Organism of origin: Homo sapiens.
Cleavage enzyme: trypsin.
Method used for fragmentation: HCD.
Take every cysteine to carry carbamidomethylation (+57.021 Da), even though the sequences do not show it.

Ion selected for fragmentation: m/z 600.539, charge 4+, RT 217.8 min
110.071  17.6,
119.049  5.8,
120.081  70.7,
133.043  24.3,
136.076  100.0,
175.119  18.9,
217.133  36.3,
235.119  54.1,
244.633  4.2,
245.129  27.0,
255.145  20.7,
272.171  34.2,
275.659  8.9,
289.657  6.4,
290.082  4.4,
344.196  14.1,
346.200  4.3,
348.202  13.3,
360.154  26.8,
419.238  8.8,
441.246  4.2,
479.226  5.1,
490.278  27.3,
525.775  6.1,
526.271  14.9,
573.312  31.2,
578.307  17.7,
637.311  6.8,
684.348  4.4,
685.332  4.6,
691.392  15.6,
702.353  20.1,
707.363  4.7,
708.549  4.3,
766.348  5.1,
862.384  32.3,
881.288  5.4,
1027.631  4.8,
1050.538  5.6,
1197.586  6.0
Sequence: PFVPHIPFDFYLCEM[+15.9949]AFPR
Probability correct: 99%
PTMs: oxidation on M15 | Formula: C116H159N25O27S2 | Bonds covered: 12 of 18 | Protein's organism: Homo sapiens | Precursor neutral mass: 2398.127 Da | Order not fixed by the main ion series: P1-F2, P7-D9, F10-C13
Assigned peaks: immonium Y 136.08 | immonium F 120.08 | int(PH) 235.12 | a2 217.13 | y2 272.17 | y7-CH4SO 862.38 | y5-CH4SO 573.31 | y4 490.28 | b2 245.13 | int(PFD) 360.15 | immonium C(cam) 133.04 | y2-NH3 255.15 | y6-CH4SO 702.35 | y1 175.12 | b5 578.31 | immonium H 110.07 | b6 691.39 | b3 344.20 | int(PHI) 348.20 | y3 419.24 | y5 637.31 | b5²⁺ 289.66 | b9²⁺ 525.78 | b9 1050.54 | y6 766.35 | int(CE) 290.08 | b6²⁺ 346.20 | b4 441.25